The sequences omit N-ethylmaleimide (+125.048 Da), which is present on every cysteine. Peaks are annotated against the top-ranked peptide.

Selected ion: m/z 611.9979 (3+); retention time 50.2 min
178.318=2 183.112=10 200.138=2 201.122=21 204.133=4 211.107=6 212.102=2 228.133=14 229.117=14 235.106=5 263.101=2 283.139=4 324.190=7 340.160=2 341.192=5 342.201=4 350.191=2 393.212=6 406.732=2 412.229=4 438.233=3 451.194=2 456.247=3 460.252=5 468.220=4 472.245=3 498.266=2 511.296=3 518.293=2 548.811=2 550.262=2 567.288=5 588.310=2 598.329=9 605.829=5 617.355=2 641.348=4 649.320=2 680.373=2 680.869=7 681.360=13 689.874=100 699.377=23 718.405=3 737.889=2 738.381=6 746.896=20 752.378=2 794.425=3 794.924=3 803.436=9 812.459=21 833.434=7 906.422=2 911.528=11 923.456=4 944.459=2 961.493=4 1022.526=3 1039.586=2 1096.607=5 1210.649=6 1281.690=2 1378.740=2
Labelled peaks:
| m/z | ion |
|---|---|
| 200.138 | int. LN-28 |
| 201.122 | a2 |
| 204.133 | y2 |
| 211.107 | b2-18 |
| 212.102 | int. NP |
| 228.133 | int. LN |
| 229.117 | b2 |
| 283.139 | int. NPA |
| 324.190 | b3-18 |
| 340.160 | int. PANG |
| 341.192 | y3 |
| 342.201 | b3 |
| 350.191 | y7^2+ |
| 406.732 | y8^2+ |
| 412.229 | y4 |
| 438.233 | b4-18 |
| 456.247 | b4 |
| 468.220 | int. PANGQ |
| 498.266 | y15^3+ |
| 511.296 | y5 |
| 548.811 | y11^2+ |
| 567.288 | int. PANGQV |
| 598.329 | y6 |
| 605.829 | y12^2+ |
| 641.348 | y13^2+ |
| 680.869 | y14-18^2+ |
| 681.360 | y7-18 |
| 689.874 | y14^2+ |
| 699.377 | y7 |
| 737.889 | y15-18^2+ |
| 738.381 | b7 |
| 746.896 | y15^2+ |
| 794.425 | y16-18^2+ |
| 794.924 | y16-17^2+ |
| 803.436 | y16^2+ |
| 812.459 | y8 |
| 906.422 | b9-17 |
| 911.528 | y9 |
| 923.456 | b9 |
| 1022.526 | b10 |
| 1039.586 | y10 |
| 1096.607 | y11 |
| 1210.649 | y12 |
| 1281.690 | y13 |
| 1378.740 | y14 |
Possible sequences: {"EVLNPANGQVITSVAHGK": "confident"}
Monoisotopic mass: 1832.9745 Da
Share of listed intensity explained: 86%
Backbone bonds with an ion: 15 of 17
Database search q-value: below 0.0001
Specificity: one end was not made by the enzyme
Stretches of unproven order: E1-V2, G17-K18

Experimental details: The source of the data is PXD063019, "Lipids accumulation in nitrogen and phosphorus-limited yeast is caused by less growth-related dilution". The study's record names Yarrowia lipolytica and Rhodotorula toruloides. Sample details: strain: IFO0880; material: cells; method: label-free data-dependent acquisition, Orbitrap Fusion Lumos. Enzyme used for proteolysis: trypsin. Note that fragmentation was by HCD.